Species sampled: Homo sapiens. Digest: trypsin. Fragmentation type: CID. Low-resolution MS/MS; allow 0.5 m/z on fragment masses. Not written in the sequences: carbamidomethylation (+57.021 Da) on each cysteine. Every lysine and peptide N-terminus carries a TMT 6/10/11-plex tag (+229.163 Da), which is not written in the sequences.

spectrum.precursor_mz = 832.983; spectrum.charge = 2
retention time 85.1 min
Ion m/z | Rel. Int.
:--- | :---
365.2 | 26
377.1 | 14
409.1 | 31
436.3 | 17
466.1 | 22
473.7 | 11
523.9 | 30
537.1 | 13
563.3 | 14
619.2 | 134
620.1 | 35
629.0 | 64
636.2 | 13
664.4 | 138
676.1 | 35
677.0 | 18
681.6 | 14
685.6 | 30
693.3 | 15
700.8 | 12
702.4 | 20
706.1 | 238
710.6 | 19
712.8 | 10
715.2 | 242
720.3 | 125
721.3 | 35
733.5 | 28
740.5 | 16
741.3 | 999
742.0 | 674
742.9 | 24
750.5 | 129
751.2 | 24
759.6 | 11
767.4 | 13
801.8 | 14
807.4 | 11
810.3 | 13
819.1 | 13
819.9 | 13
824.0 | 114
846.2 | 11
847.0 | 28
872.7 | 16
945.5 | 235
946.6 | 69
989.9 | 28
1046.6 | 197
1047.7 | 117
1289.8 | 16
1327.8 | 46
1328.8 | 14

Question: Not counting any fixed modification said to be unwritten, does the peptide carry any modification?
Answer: None.

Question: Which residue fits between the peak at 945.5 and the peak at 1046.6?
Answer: Observed 101.1, residue mass 101.0, matched to threonine (T).

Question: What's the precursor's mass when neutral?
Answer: With 1.00728 as the proton mass, (m/z − 1.00728) × 2 = 1663.951 Da.

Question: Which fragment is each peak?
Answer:
- 409.1: y4
- 619.2: y6 +PL
- 720.3: y7 +T
- 733.5: b4
- 945.5: b6 +IV
- 1046.6: b7 +T
- 1327.8: b10 +PLA
- 715.2: b4-18
- 824.0: p-18^2
- 620.1: y6 iso1
- 721.3: y7 iso1
- 946.6: b6 iso1
- 1047.7: b7 iso1
- 1328.8: b10 iso1

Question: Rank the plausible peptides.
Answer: FLWGIVTPLATAF (confidence 0.99)

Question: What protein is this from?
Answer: Neutral amino acid transporter B(0) (SLC1A5, Q15758), residues 336 to 348.

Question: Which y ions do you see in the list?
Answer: y4, y6 and y7.

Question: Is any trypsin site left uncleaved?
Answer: No missed cleavages.

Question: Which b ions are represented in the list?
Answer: b4, b6, b7 and b10.